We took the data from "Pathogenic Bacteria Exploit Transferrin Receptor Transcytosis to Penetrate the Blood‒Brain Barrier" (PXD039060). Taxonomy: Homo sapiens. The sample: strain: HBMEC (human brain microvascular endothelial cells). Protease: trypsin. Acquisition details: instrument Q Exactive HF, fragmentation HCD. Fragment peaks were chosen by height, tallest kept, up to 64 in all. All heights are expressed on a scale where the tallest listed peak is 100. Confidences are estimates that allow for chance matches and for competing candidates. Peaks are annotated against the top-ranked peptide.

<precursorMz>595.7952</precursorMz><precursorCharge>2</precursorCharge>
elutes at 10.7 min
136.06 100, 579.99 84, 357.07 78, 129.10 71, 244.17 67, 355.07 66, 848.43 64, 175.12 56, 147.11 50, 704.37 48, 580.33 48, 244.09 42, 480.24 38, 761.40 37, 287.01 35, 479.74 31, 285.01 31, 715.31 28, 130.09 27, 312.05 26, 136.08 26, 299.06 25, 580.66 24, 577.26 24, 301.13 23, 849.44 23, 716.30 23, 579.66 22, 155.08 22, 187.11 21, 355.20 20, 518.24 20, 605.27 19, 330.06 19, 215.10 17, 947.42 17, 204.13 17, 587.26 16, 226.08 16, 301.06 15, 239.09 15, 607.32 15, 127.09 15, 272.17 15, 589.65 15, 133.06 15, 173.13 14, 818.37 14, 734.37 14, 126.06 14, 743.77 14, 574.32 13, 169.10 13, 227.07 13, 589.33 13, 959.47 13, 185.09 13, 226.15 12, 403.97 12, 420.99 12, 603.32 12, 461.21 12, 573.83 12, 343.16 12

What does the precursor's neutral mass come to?
Evaluating 2 × (m/z − 1.00728) gives 1189.576 Da.

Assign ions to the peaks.
y1 +K 147.11
y2 +P 244.17
y5 +PHE 607.32
y6 +P 704.37
y7 +G 761.40
y8 +S 848.43
b2 +VD 215.10
b3 +Q 343.16
b8 818.37
b9 +E 947.42
y1-18 129.10
y1-17 130.09
y2-18 226.15
y3-18 355.20
y9-18(2+) 479.74
y9-17(2+) 480.24
a2 187.11
internal PPHE 461.21

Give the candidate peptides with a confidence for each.
VDQSGPPHEPK
Match probability: 0.99